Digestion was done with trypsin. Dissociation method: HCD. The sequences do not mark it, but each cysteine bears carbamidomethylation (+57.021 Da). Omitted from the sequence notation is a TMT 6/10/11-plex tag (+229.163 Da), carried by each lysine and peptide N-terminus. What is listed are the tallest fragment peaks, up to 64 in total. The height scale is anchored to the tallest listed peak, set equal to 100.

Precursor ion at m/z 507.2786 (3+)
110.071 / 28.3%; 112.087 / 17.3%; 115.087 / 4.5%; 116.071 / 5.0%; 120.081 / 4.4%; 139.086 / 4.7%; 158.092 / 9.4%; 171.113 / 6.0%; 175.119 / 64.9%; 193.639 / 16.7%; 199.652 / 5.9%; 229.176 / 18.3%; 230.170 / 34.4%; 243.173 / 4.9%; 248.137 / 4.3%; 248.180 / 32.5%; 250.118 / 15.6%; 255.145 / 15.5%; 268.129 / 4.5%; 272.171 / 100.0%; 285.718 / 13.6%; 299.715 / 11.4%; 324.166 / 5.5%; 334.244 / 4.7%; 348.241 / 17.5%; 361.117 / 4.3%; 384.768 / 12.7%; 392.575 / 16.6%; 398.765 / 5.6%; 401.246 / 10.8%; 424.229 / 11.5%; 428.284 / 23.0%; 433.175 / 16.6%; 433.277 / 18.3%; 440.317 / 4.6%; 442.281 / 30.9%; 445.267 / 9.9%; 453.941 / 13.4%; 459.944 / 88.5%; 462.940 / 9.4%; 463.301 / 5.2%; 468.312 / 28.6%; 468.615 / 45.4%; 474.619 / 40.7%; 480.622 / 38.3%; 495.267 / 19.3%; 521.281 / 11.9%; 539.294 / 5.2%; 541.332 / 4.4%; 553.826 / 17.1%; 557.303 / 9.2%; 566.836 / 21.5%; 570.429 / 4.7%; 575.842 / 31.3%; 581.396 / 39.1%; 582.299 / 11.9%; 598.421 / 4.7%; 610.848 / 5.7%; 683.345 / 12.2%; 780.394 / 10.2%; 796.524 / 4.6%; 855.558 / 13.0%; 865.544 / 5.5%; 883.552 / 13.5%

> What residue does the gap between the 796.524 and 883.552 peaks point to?
The gap amounts to 87.028; the matching residue is serine (S) at residue mass 87.032.

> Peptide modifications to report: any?
Yes. Present: phosphorylation on S9.

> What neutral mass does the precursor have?
In daltons, 1518.814, from (m/z − 1.00728) × 3.

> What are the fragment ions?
[(112.09, "imm(R-NH3)"), (158.09, "y1-NH3"), (175.12, "y1"), (193.64, "b1^2+"), (230.17, "cleaved tag"), (243.17, "b2^2+"), (255.15, "y2-NH3"), (272.17, "y2"), (299.72, "b3^2+"), (348.24, "b4^2+"), (398.77, "b5^2+"), (433.28, "b6-H2O^2+"), (442.28, "b6^2+"), (468.31, "b2-NH3"), (474.62, "prec-H3PO4^3+"), (539.29, "y5-H3PO4"), (541.33, "b8^2+"), (570.43, "a3"), (575.84, "b9-H3PO4^2+"), (581.40, "b3-NH3"), (598.42, "b3"), (796.52, "b5"), (855.56, "a6"), (865.54, "b6-H2O"), (883.55, "b6")]

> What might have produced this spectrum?
RVLPTSPTS(ph)PR
Certainty: 90%
Other candidates: RVLPTS(ph)PTSPR (confidence 5%)